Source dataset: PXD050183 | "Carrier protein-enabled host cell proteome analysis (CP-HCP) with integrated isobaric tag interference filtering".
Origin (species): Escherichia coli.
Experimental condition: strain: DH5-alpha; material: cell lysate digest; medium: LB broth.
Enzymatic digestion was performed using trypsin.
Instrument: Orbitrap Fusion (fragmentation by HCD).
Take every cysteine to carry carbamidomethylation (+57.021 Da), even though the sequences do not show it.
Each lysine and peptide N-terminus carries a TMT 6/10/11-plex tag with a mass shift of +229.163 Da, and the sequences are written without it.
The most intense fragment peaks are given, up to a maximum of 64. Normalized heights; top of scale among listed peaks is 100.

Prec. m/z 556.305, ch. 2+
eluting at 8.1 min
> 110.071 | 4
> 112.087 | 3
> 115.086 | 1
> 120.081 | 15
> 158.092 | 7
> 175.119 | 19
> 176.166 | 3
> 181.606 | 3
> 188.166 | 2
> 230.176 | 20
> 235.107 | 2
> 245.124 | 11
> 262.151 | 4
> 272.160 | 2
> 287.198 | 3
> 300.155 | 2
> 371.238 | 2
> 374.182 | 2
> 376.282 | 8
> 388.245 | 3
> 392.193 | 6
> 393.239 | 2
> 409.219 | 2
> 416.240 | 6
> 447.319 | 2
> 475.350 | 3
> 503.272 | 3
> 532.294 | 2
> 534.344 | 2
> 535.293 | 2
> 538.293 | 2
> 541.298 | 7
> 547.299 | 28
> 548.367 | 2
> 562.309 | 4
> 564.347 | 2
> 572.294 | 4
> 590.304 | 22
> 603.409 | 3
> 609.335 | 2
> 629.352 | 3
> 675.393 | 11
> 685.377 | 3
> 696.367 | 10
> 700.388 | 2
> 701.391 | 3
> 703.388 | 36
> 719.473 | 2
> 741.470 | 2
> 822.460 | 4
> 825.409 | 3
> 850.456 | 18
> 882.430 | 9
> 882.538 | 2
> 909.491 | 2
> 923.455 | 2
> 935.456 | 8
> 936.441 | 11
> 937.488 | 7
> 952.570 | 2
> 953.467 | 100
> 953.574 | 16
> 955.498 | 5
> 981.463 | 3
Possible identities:
  GESSLFSR (99%)
Modifications: only the fixed ones | Formula: C45[13C]4H79N12[15N]O16 | Theoretical neutral mass: 1110.5872 Da | Matched intensity: 49% | Cleavages seen: 7 of 7 | Protein: DNA-directed RNA polymerase subunit beta (rpoB, P0A8V4) | Organism: Escherichia coli | Observed mass: 1110.595 Da
Ions assigned: 112.09 R-NH3 immonium, 120.08 F immonium, 158.09 y(1)-NH3, 175.12 y(1), 235.11 internal-FS, 245.12 y(2)-NH3, 262.15 y(2), 388.25 a(2), 392.19 y(3)-NH3, 409.22 y(3), 416.24 b(2), 503.27 b(3), 547.30 precursor-H2O^2, 562.31 a(4), 572.29 b(4)-H2O, 590.30 b(4), 609.34 y(5), 675.39 a(5), 685.38 b(5)-H2O, 696.37 y(6), 703.39 b(5), 822.46 a(6), 825.41 y(7), 850.46 b(6), 909.49 a(7), 937.49 b(7)